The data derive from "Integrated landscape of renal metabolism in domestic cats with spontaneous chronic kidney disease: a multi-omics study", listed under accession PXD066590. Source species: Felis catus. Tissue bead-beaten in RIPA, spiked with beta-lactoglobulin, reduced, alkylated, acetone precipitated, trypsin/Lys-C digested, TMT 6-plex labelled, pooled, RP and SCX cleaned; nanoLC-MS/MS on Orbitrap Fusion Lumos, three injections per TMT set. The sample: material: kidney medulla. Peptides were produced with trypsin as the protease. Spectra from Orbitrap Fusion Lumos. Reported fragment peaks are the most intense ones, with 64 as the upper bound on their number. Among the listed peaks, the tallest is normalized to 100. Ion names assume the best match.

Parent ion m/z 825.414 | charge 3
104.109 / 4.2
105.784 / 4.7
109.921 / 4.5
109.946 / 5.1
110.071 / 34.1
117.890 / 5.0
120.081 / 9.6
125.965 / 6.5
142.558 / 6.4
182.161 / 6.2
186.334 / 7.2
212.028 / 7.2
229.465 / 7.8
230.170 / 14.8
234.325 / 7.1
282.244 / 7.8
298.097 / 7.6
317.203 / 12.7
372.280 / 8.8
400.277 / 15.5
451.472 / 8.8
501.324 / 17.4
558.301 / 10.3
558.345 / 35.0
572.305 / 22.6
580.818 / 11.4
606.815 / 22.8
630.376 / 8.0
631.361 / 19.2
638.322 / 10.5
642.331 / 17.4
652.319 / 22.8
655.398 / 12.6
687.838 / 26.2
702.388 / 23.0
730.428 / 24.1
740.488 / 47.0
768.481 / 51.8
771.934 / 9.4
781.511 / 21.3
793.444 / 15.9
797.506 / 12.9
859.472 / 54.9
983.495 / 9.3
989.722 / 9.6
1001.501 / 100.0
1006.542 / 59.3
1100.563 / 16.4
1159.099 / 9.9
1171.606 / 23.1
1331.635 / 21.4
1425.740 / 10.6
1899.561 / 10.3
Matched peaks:
1001.501 y9
1006.542 b8
859.472 b7
110.071 imm. H
687.838 b11^2
730.428 b6
1171.606 y11
702.388 y6
652.319 b10^2
572.305 b9^2
1331.635 y12
631.361 b5
1100.563 y10
230.170 cleaved tag
317.203 b1
120.081 imm. F
983.495 y9-H2O
298.097 int(HC(cam))
Candidate sequences: {"(tmt)-SVGASVEFHC(cam)AVPSDQGTQLR": "firm, 99%"}
Calculated mass: 2473.2223 Da; Intensity explained: 52%; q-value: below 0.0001; Taxon: Felis catus; Measured neutral mass: 2473.220 Da; Residues whose order the peaks leave open: V2-S5, P13-D15, Q16-R21